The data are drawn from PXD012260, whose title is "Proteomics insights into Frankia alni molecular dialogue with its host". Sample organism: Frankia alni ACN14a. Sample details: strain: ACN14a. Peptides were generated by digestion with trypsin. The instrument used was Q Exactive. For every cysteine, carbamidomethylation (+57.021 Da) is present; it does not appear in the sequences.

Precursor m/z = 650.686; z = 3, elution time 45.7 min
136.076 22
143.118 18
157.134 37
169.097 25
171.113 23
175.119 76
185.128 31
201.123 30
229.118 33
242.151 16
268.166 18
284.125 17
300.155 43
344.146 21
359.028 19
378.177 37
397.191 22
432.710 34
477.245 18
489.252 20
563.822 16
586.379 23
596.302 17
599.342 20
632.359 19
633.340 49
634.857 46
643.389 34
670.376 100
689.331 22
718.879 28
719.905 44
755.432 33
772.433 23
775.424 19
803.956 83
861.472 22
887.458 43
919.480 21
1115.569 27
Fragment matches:
ion	m/z
internal AV-CO	143.118
internal PA	169.097
internal AV	171.113
y1	175.119
a2	201.123
b2	229.118
internal AVA	242.151
internal PAV	268.166
internal DPA	284.125
b3	344.146
y11^2+	563.822
y5	586.379
y12^2+	599.342
y13^2+	634.857
y14^2+	670.376
y15^2+	719.905
y16^2+	755.432
y17^2+	803.956
y18^2+	861.472
Best candidate: LDDPAVAAAVAASPDAALRR, probability 99%
Modifications: none
Chemical formula: C83H140N26O28
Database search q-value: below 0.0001
Species: Frankia alni
Likely also present: LADLDEGALGAVR (2+), giving b2 185.128, b3 300.155, y7 643.389, y8 772.433, y9 887.458, y11 1115.569